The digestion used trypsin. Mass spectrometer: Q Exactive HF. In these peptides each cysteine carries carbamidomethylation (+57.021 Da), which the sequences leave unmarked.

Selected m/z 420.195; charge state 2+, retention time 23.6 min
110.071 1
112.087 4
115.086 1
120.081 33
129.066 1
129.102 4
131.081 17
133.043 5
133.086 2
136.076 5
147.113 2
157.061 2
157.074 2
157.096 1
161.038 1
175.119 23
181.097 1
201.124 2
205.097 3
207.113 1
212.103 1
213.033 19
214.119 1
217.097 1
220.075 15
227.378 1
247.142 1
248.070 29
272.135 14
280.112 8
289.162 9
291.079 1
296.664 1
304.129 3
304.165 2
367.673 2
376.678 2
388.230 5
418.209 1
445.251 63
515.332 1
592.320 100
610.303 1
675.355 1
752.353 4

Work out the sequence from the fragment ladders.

Precursor record: m/z 420.195 | charge 2+ | neutral mass 838.375 Da.

y series, read from the C-terminus, beginning at water plus a proton (19.018):
y1 175.119: +156.101 = R
y2 289.162: +114.043 = N
y3 388.230: +99.068 = V
y4 445.251: +57.021 = G
y5 592.320: +147.069 = F
y6 752.353: +160.033 = C(+57.02)
From the end of the y ladder to the whole peptide (MH+): 87.03 = S

For the matched peptide, SCFGVNR, the calculated mass is 838.376 Da.

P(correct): 99%
Fragment ions:
112.087 → imm R-17
120.081 → imm F
129.102 → int GV-28
133.043 → imm C(cam)
157.096 → int GV
175.119 → y1
205.097 → int FG
214.119 → int VN
220.075 → a2
248.070 → b2
272.135 → y2-17
289.162 → y2
296.664 → y5^2+
304.165 → int FGV
376.678 → y6^2+
388.230 → y3
418.209 → int FGVN
445.251 → y4
592.320 → y5
752.353 → y6